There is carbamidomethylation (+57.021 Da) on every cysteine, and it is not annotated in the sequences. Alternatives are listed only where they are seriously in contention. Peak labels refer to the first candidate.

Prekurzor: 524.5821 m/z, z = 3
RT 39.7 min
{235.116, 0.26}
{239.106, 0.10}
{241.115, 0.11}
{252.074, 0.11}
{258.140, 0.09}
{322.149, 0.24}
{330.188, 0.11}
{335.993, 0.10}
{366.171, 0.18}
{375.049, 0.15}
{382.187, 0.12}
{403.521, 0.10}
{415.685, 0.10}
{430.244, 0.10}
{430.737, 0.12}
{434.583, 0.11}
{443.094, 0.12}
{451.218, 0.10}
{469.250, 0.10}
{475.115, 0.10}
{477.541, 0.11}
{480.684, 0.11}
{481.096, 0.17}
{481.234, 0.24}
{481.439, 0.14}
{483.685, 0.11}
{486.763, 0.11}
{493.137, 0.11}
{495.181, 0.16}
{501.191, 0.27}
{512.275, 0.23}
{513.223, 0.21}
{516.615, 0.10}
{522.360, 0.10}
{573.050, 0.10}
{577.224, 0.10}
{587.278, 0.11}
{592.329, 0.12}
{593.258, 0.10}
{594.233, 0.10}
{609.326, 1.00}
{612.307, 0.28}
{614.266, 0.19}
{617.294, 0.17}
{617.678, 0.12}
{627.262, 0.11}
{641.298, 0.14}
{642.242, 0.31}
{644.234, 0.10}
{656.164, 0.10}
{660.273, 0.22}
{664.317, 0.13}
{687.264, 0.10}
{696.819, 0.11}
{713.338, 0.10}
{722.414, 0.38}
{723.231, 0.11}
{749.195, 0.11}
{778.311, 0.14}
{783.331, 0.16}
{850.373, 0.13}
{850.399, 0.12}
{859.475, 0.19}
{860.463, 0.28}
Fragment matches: y2-18 258.140, a2 322.149, internal MHI 382.187, y7^2+ 430.244, y8-18^2+ 486.763, internal TMMH 501.191, y4 512.275, y5 609.326, b11^2+ 713.338, y6 722.414, y7 859.475
Candidate: YWTMMHIPHVEK
Est. probability: 0.75

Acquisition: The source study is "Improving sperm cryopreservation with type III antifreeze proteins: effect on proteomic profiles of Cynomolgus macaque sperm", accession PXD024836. The sample: organism: Macaca fascicularis; material: sperm. Digestion enzyme: trypsin. Data acquired on timsTOF Pro.